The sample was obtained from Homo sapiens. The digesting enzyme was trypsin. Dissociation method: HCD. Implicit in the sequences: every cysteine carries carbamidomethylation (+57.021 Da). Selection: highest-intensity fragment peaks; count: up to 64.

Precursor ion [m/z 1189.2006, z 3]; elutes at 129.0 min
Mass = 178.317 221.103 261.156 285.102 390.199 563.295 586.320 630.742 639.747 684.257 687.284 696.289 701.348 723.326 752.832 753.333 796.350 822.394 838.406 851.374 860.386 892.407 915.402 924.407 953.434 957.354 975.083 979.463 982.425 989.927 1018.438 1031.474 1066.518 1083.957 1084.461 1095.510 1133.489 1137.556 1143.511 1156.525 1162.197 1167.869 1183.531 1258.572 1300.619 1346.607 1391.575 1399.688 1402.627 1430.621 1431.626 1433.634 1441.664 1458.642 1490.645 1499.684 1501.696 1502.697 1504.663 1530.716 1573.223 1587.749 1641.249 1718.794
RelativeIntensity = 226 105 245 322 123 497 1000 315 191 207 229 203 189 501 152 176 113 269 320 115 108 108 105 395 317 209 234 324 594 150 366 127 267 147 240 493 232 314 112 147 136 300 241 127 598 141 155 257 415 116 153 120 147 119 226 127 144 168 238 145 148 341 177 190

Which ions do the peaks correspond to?
b2-CH4SO (221.103) | y2 (261.156) | b2 (285.102) | y3 (390.199) | y5 (586.320) | b11-H2O 2+ (630.742) | b11 2+ (639.747) | b5 (684.257) | b12-H2O 2+ (687.284) | b12 2+ (696.289) | y6 (701.348) | b13 2+ (752.832) | b13 2+ iso1 (753.333) | b14 2+ (796.350) | y7 (838.406) | b15-H2O 2+ (851.374) | b16-H2O 2+ (915.402) | b16 2+ (924.407) | y8 (953.434) | b8 (957.354) | b17 2+ (989.927) | b18 2+ (1018.438) | y18 2+ (1031.474) | y9 (1066.518) | b19 2+ (1083.957) | b19 2+ iso1 (1084.461) | b20 2+ (1133.489) | y10 (1137.556) | y30 3+ (1143.511) | p-CH4SO 3+ (1167.869) | p-NH3 3+ (1183.531) | y11 (1300.619) | b12 (1391.575) | y12 (1399.688) | y26 2+ (1441.664) | b26 2+ (1490.645) | b13 (1504.663) | y13 (1530.716) | y14 (1587.749) | y29 2+ (1641.249) | y15 (1718.794)

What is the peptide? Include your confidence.
HM(+15.99)HFDGTDYGTLLSQQMGMVYALDHDPVENK
Assignment confidence: confident